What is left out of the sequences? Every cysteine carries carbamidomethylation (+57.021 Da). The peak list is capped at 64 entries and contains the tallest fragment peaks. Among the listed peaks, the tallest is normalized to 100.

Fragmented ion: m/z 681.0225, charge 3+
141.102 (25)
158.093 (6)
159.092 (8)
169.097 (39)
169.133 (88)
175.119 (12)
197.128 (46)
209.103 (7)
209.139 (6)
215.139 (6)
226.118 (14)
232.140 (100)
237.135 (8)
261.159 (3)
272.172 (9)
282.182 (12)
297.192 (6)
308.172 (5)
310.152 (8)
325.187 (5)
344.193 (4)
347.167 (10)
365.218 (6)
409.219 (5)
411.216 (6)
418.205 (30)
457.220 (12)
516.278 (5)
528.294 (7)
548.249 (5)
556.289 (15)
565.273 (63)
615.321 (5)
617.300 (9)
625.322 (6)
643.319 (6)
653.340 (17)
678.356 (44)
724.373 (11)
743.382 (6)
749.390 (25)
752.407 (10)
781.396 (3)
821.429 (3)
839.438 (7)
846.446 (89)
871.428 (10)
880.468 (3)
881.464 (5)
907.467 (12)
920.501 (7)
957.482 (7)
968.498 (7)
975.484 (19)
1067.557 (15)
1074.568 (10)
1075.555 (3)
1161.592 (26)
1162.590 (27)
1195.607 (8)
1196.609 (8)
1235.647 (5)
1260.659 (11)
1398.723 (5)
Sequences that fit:
1. GAPVFTAHVSVEPALFADGR - high
Molecular formula: C93H141N25O27; Theoretical neutral mass: 2040.0429 Da; Precursor error: +1.4 ppm; Neutral mass: 2040.046 Da; Stretches of unproven order: G1-P3, F5-H8
Interpreted peaks:
232.140,y2
846.446,y8
169.133,internal PV-CO
565.273,y5
197.128,internal PV
678.356,y6
169.097,internal AP
418.205,y4
1162.590,y11 M+1
1161.592,y11
141.102,internal AP-CO
749.390,y7
975.484,y9
653.340,internal PVFTAH
226.118,b3
282.182,internal PAL
457.220,internal FTAH
175.119,y1
1260.659,y12
347.167,y3
1074.568,y10
1196.609,b12 M+1
237.135,internal HV
1195.607,b12
310.152,internal TAH
957.482,y9-H2O
209.103,internal AH
209.139,internal HV-CO
297.192,a4
158.093,y1-NH3
308.172,internal AHV
325.187,b4
516.278,internal PVFTA
409.219,internal TAHV
548.249,y5-NH3
261.159,internal LF
880.468,b9
781.396,b8

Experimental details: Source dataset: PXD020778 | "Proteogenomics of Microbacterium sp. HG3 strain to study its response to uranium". This sample is of Microbacterium sp. origin. Recorded for this sample: strain: HG3. Proteins were subjected to digestion with trypsin. Source instrument: Q Exactive HF.